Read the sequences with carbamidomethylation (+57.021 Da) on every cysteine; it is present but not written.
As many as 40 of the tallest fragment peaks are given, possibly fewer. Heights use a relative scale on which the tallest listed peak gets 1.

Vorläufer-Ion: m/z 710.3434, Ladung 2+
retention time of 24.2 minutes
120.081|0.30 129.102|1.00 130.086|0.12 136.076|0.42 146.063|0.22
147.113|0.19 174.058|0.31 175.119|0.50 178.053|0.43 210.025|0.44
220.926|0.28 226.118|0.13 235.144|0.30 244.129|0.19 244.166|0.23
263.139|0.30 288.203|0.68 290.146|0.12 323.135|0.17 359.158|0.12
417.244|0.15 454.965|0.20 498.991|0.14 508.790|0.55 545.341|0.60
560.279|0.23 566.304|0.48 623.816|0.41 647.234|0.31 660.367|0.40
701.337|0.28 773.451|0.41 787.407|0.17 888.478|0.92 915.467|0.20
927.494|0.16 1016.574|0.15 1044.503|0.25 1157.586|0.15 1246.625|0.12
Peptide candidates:
#1 [Acetyl]-MDDKDIDKELR - 99%
Modified residues: acetylation on the N-terminus
Molecular formula: C58H98N16O23S
Intensity explained: 53%
Cleavages seen: 10 of 10
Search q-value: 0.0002
Protein's organism: Homo sapiens
Fragment annotation:
120.081|0.30(?) 129.102|1.00(?) 130.086|0.12(?) 136.076|0.42(?) 146.063|0.22(a1)
147.113|0.19(?) 174.058|0.31(b1) 175.119|0.50(y1) 178.053|0.43(?) 210.025|0.44(?)
220.926|0.28(?) 226.118|0.13(?) 235.144|0.30(?) 244.129|0.19(int DK) 244.166|0.23(?)
263.139|0.30(?) 288.203|0.68(y2) 290.146|0.12(?) 323.135|0.17(?) 359.158|0.12(int DDK)
417.244|0.15(y3) 454.965|0.20(?) 498.991|0.14(?) 508.790|0.55(y8++) 545.341|0.60(y4)
560.279|0.23(?) 566.304|0.48(y9++) 623.816|0.41(y10++) 647.234|0.31(b5) 660.367|0.40(y5)
701.337|0.28(precursor-H2O++) 773.451|0.41(y6) 787.407|0.17(?) 888.478|0.92(y7) 915.467|0.20(?)
927.494|0.16(?) 1016.574|0.15(y8) 1044.503|0.25(?) 1157.586|0.15(?) 1246.625|0.12(y10)

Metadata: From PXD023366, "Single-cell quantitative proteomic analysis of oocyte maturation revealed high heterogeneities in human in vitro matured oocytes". Sample organism: Homo sapiens. The sample: material: oocyte (single cell); time: metaphase II; treatment: in vitro maturation. Proteolysis: trypsin. MS instrument: Q Exactive HF | fragmentation: HCD.